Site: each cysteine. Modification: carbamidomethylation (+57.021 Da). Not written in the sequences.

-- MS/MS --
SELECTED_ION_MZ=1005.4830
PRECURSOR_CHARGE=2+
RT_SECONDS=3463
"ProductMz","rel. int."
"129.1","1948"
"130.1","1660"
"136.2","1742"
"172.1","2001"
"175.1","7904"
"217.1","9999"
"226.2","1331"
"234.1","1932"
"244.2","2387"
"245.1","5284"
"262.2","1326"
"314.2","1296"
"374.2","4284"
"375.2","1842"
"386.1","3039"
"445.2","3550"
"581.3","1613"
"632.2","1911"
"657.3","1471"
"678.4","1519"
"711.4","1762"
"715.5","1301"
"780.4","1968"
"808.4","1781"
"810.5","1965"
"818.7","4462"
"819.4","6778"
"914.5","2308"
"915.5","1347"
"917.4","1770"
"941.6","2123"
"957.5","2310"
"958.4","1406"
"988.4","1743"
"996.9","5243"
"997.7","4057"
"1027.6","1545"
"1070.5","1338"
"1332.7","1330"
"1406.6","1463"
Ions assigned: none
Peptide: no peptide assigned

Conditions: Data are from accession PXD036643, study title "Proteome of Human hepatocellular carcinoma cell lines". The material is from Homo sapiens. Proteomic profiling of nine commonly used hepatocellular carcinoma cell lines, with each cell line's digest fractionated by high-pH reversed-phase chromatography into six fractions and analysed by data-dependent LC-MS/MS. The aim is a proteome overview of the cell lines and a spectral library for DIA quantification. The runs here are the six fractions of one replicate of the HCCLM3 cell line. Proteolysis was carried out with trypsin. Acquisition details: instrument Q Exactive HF, fragmentation HCD. Expect fragment mass errors of up to 0.5 m/z.